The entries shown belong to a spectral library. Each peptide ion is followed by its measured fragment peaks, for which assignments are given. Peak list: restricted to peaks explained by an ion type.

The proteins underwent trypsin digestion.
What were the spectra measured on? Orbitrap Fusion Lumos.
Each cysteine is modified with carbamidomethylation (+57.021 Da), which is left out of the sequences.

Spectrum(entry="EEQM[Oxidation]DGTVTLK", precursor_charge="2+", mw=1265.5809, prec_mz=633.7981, ions=[
    (101.071,0.27,"Imm-Q"),
    (102.055,0.10,"a1"),
    (129.102,0.22,"y1-H2O"),
    (130.086,0.21,"y1-NH3"),
    (147.113,0.53,"y1"),
    (231.097,0.25,"a2"),
    (241.081,0.41,"b2-H2O"),
    (258.109,0.09,"EQ internal"),
    (260.197,0.39,"y2"),
    (361.244,0.78,"y3"),
    (369.139,0.55,"b3-H2O"),
    (460.312,0.25,"y4"),
    (516.173,0.13,"b4-H2O"),
    (561.359,0.13,"y5"),
    (618.379,0.64,"y6"),
    (733.407,1.00,"y7"),
    (816.443,0.35,"y8-CH4SO"),
    (880.443,0.47,"y8"),
    (944.504,0.11,"y9-CH4SO"),
    (990.489,0.55,"y9-H2O"),
    (1008.492,0.09,"y9")
])
Estimated probability: 0.99

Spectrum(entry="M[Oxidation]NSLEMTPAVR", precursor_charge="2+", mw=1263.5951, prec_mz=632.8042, ions=[
    (175.119,0.15,"y1"),
    (198.087,0.10,"b2-CH4SO"),
    (245.059,0.13,"b2-NH3"),
    (262.085,0.56,"b2"),
    (285.119,0.07,"b3-CH4SO"),
    (331.106,0.17,"b3-H2O"),
    (332.088,0.08,"b3-NH3"),
    (349.117,0.28,"b3"),
    (425.250,0.11,"y4-NH3"),
    (442.276,0.48,"y4"),
    (444.193,0.06,"b4-H2O"),
    (543.324,0.31,"y5"),
    (591.240,0.03,"b5"),
    (674.364,0.71,"y6"),
    (785.394,0.12,"y7-H2O"),
    (803.406,1.00,"y7"),
    (916.490,0.72,"y8"),
    (985.511,0.15,"y9-H2O"),
    (1003.521,0.57,"y9"),
    (1100.545,0.04,"y10-NH3"),
    (1117.562,0.12,"y10")
])
Estimated probability: 0.99

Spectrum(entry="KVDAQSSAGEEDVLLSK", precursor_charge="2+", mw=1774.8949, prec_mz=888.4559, ions=[
    (129.102,0.63,"y1-H2O"),
    (130.085,0.10,"y1-NH3"),
    (147.113,0.17,"y1"),
    (187.071,0.07,"DA internal"),
    (216.134,0.14,"y2-H2O"),
    (234.145,0.57,"y2"),
    (315.130,0.07,"DAQ internal"),
    (343.198,0.09,"b3"),
    (347.228,0.47,"y3"),
    (460.313,0.19,"y4"),
    (542.296,0.10,"b5"),
    (559.379,0.12,"y5"),
    (609.270,0.23,"b12++"),
    (629.326,0.09,"b6"),
    (674.405,0.09,"y6"),
    (787.393,0.10,"b8"),
    (844.415,0.07,"b9"),
    (973.465,0.09,"b10"),
    (989.521,0.12,"y9"),
    (1060.545,0.10,"y10"),
    (1147.583,0.12,"y11"),
    (1217.524,0.58,"b12"),
    (1234.610,0.23,"y12"),
    (1316.601,0.34,"b13"),
    (1429.667,0.18,"b14"),
    (1775.893,1.00,"precursor")
])
Estimated probability: 0.99

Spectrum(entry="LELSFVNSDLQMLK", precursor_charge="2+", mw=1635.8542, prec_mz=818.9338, ions=[
    (120.080,0.20,"Imm-F"),
    (130.086,0.06,"y1-NH3"),
    (147.112,0.08,"y1"),
    (201.122,0.09,"LS internal"),
    (207.112,0.07,"SF-CO internal"),
    (214.154,0.07,"LQ-CO internal"),
    (215.139,0.53,"a2"),
    (235.106,0.08,"SF internal"),
    (242.148,0.13,"LQ internal"),
    (243.133,1.00,"b2"),
    (260.196,0.09,"y2"),
    (330.182,0.19,"LSF-H2O internal"),
    (348.192,0.06,"LSF internal"),
    (356.218,0.09,"b3"),
    (373.191,0.06,"LQM internal"),
    (391.237,0.15,"y3"),
    (425.241,0.06,"b4-H2O"),
    (502.270,0.07,"y4-NH3"),
    (519.297,0.14,"y4"),
    (632.372,0.19,"y5"),
    (747.410,0.08,"y6"),
    (834.441,0.13,"y7"),
    (931.452,0.06,"y8-NH3"),
    (948.481,0.65,"y8"),
    (1047.548,0.43,"y9"),
    (1194.617,0.24,"y10"),
    (1281.653,0.47,"y11"),
    (1394.740,0.17,"y12")
])
Estimated probability: 0.99

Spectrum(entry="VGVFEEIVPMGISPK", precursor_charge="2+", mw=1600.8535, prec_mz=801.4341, ions=[
    (120.081,0.20,"Imm-F"),
    (129.101,0.04,"a2"),
    (147.113,0.03,"y1"),
    (157.096,0.07,"b2"),
    (219.148,0.03,"VF-CO internal"),
    (228.168,0.03,"a3"),
    (244.166,0.11,"y2"),
    (247.144,0.04,"VF internal"),
    (249.122,0.07,"FE-CO internal"),
    (256.165,0.18,"b3"),
    (259.091,0.03,"EE internal"),
    (277.117,0.21,"FE internal"),
    (286.121,0.03,"PMG internal"),
    (304.164,0.05,"GVF internal"),
    (331.198,0.24,"y3"),
    (372.178,0.04,"EEI internal"),
    (376.187,0.05,"VFE internal"),
    (399.206,0.07,"PMGI internal"),
    (406.160,0.14,"FEE internal"),
    (433.208,0.05,"GVFE internal"),
    (486.238,0.17,"PMGIS internal"),
    (501.304,0.10,"y5"),
    (505.227,0.04,"VFEE internal"),
    (519.244,0.06,"FEEI internal"),
    (632.338,0.06,"y6"),
    (661.319,0.05,"b6"),
    (711.383,0.04,"y7-H2O"),
    (729.395,1.00,"y7"),
    (774.402,0.04,"b7"),
    (828.463,0.34,"y8"),
    (941.549,0.20,"y9"),
    (1070.588,0.22,"y10"),
    (1199.631,0.21,"y11")
])
Estimated probability: 0.99